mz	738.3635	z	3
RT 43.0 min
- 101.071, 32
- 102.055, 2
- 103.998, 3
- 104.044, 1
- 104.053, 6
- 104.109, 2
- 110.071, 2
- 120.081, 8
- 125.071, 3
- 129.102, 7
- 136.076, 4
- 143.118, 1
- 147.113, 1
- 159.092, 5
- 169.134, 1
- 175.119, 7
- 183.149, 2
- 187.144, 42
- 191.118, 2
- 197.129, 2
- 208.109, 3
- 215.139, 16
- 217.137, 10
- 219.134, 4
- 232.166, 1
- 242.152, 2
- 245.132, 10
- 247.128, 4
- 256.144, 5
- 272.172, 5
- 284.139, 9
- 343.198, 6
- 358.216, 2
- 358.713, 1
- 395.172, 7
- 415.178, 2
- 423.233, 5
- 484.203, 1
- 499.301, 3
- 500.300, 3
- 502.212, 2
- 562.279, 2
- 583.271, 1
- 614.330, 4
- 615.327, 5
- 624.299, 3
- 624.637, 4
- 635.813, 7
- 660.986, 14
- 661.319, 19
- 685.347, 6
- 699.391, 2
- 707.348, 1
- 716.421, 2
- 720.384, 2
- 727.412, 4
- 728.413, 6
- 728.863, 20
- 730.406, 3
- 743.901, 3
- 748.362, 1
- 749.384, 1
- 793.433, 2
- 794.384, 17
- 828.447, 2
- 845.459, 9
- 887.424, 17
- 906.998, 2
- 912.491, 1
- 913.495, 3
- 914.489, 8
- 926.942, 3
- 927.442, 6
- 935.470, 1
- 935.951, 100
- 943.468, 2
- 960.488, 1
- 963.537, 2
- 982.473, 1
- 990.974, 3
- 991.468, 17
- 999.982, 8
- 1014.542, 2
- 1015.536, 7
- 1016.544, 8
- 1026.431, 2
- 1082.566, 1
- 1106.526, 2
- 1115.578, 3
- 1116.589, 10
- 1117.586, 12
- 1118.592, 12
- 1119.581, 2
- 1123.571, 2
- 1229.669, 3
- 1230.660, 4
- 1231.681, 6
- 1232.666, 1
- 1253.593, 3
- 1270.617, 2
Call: TLQPWMSVFYDETGAVGRR - 99%
Mods: none
Molecular formula: C99H149N27O29S
Calculated mass: 2212.0735 Da
Error: -2.2 ppm
Explained intensity: 62%
Backbone bonds with an ion: 12 of 18
Protein's organism: Akkermansia muciniphila
Stretches of unproven order: T1-L2, T13-R18
Fragment matches: 101.071 = immonium Q; 102.055 = immonium E; 104.053 = immonium M; 120.081 = immonium F; 136.076 = immonium Y; 159.092 = immonium W; 175.119 = y1; 187.144 = a2; 197.129 = b2-H2O; 215.139 = b2; 242.152 = internal LQ; 256.144 = internal PW-CO; 284.139 = internal PW; 343.198 = b3; 358.713 = y7²⁺; 415.178 = internal PWM; 423.233 = y8²⁺; 502.212 = internal PWMS; 562.279 = y10²⁺; 624.299 = y16³⁺; 624.637 = y16³⁺ M+1; 635.813 = y11²⁺; 685.347 = y12²⁺; 699.391 = y7-NH3; 716.421 = y7; 728.863 = y13²⁺; 794.384 = y14²⁺; 845.459 = y8; 887.424 = y15²⁺; 926.942 = y16-H2O²⁺; 927.442 = y16-NH3²⁺; 935.951 = y16²⁺; 943.468 = b8; 960.488 = y9; 990.974 = y17-H2O²⁺; 991.468 = y17-NH3²⁺; 999.982 = y17²⁺; 1106.526 = y10-NH3; 1253.593 = b10; 1270.617 = y11

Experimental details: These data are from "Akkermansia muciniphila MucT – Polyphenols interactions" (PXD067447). Sample from Akkermansia muciniphila ATCC BAA-835. Conditions of this sample: strain: MucT (ATCC BAA-835); material: cells; medium: basal medium; treatment: vehicle control; time: 21 h. Proteins were cut into peptides with trypsin. Instrument: Orbitrap Exploris 480, HCD.